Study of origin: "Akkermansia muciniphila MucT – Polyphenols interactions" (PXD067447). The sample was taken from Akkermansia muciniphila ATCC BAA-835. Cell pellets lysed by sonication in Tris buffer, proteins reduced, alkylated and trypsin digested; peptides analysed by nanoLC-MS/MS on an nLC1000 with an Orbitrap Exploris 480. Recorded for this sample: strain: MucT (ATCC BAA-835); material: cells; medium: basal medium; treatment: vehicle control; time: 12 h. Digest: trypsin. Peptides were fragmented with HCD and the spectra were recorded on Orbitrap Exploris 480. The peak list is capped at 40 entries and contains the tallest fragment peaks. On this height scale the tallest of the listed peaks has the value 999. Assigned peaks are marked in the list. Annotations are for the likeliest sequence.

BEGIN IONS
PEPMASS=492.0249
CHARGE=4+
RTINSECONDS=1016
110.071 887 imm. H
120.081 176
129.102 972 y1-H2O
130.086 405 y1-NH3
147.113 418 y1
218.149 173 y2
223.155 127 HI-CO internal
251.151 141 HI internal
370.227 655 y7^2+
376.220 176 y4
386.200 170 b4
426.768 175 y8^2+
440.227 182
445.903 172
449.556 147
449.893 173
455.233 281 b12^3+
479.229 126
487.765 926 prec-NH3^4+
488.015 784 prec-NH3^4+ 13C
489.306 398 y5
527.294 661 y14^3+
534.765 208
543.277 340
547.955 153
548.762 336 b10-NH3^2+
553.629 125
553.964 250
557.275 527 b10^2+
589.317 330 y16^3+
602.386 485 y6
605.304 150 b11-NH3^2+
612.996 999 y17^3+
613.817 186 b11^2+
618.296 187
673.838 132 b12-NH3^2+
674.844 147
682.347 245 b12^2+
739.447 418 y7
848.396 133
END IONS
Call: KAADGRDVYHIHIISAAK 0.99
Mods: none
Monoisotopic mass: 1964.0592 Da
Precursor error: +5.7 ppm
Explained intensity: 82%
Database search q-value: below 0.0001
Observed mass: 1964.070 Da
Order not fixed by the main ion series: A3-D4, G5-H10, S15-A16